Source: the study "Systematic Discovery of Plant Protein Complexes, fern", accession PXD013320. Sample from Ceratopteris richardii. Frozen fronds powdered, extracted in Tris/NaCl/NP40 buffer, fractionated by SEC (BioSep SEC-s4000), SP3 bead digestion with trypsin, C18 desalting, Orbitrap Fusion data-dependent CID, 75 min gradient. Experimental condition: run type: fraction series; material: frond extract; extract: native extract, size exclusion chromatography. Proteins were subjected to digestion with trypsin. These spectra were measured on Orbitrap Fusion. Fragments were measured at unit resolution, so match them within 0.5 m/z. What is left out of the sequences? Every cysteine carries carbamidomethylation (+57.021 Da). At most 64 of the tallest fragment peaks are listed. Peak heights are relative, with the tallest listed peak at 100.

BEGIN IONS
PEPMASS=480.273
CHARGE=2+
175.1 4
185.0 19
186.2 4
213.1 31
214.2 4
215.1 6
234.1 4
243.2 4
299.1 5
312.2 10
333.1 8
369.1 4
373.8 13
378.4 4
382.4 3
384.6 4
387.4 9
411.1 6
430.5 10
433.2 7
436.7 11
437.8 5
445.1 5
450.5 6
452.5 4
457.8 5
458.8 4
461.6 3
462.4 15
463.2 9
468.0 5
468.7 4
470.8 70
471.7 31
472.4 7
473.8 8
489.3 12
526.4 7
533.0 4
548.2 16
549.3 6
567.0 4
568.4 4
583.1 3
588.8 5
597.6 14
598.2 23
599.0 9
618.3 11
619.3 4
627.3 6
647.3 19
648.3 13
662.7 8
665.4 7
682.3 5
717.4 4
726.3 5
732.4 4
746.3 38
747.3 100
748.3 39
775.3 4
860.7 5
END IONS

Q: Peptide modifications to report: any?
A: No, none.

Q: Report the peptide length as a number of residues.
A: The peptide is 9 residues long.

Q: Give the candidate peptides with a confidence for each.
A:
#1 VLEEGVVSK: good, 95%

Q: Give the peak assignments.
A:
ion	m/z
a2	185.0
b2	213.1
y2	234.1
y3	333.1
precursor-H2O++	470.8
y5	489.3
y6	618.3
y6 iso1	619.3
b6	627.3
b7	726.3
y7	747.3
y7 iso1	748.3